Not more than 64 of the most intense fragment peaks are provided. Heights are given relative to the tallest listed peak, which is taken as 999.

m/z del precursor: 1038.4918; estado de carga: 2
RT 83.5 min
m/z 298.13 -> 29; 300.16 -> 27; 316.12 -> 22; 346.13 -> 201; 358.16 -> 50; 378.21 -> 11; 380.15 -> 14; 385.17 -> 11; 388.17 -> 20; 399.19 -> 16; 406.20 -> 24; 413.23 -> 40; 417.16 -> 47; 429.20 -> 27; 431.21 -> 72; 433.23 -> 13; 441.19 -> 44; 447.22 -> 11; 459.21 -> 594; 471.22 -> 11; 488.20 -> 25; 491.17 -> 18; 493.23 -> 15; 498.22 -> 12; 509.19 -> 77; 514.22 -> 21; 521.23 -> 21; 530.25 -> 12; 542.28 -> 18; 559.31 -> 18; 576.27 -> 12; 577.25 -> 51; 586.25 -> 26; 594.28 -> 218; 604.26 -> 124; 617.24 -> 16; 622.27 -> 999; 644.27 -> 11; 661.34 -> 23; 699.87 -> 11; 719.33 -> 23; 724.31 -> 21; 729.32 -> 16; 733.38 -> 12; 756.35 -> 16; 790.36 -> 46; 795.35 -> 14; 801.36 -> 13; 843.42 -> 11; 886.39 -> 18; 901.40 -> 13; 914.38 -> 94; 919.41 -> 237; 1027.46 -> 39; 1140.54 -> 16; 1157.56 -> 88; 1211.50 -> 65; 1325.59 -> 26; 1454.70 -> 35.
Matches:
  TDELYPAEPEAEATEGEIL-[-0.9840] [probable]
Mods: amidation on the C-terminus
Chemical formula: C90H138N20O36
Error: +5.2 ppm
Intensity explained: 77%
Bond coverage: 7 of 18
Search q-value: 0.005
Protein: Proenkephalin-A (Cadr_000027414, A0A5N4CBV3)
Explained peaks: 559.31: y5 | 1157.56: y11 | 1454.70: y14 | 346.13: b3 | 459.21: b4 | 622.27: b5 | 719.33: b6 | 790.36: b7 | 919.41: b8 | 441.19: b4-H2O | 604.26: b5-H2O | 901.40: b8-H2O | 431.21: a4 | 594.28: a5 | 300.16: GEI internal | 316.12: EGE internal | 358.16: DEL internal | 417.16: TEGE internal | 429.20: EGEI internal | 498.22: PEAEA internal | 521.23: DELY internal

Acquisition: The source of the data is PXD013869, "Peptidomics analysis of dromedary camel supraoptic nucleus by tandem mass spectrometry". Sample: Camelus dromedarius. Recorded for this sample: run type: fraction series; material: supraoptic nucleus; setting: winter; extract: aqueous 2,5-dihydroxybenzoic acid extract, C18 HPLC fraction. The peptides were analyzed without enzymatic digestion. Measured on impact HD.